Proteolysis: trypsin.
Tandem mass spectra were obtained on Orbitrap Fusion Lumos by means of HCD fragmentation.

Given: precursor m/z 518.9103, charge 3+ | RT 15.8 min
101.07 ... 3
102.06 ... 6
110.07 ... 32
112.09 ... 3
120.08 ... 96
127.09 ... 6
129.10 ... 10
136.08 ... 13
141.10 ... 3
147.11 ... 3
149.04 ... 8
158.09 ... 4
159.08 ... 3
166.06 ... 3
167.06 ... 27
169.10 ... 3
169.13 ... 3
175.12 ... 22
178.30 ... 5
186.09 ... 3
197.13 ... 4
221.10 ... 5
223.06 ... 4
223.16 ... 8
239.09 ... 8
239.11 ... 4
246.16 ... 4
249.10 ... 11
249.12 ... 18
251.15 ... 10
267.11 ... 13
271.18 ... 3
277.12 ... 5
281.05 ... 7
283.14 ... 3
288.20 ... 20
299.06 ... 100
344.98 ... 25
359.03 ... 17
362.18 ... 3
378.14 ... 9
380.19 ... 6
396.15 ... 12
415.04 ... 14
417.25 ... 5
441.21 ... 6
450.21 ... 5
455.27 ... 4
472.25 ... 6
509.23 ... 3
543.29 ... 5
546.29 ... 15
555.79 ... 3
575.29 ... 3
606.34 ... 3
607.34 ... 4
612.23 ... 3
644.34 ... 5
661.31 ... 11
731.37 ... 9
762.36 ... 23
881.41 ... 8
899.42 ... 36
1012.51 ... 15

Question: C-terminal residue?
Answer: R (arginine).

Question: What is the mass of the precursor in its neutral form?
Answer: Evaluating 3 × (m/z − 1.00728) gives 1553.709 Da.

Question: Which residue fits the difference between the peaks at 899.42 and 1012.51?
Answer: A residue mass of 113.08, that of leucine or isoleucine (L/I), matches the observed gap of 113.09.

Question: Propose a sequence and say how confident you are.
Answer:
* FEEHLHTDEEIR (0.99)

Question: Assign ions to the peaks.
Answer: 175.12 y_1+ | 288.20 y_2+ | 417.25 y_3+ | 546.29 y_4+ | 661.31 y_5+ | 762.36 y_6+ | 899.42 y_7+ | 450.21 y_7++ | 1012.51 y_8+ | 575.29 y_9++ | 277.12 b_2+ | 158.09 y_1-NH3+ | 271.18 y_2-NH3+ | 881.41 y_7-H2O+ | 441.21 y_7-H2O++ | 249.12 a_2+ | 221.10 int(HT-H2O) | 223.16 int(HL-CO) | 239.11 int(HT) | 249.10 int(EH-H2O) | 251.15 int(HL) | 267.11 int(EH) | 362.18 int(EHL-H2O) | 378.14 int(EEH-H2O) | 380.19 int(EHL) | 396.15 int(EEH) | 509.23 int(EEHL) | 102.06 imm(E) | 110.07 imm(H) | 112.09 imm(R-NH3) | 120.08 imm(F)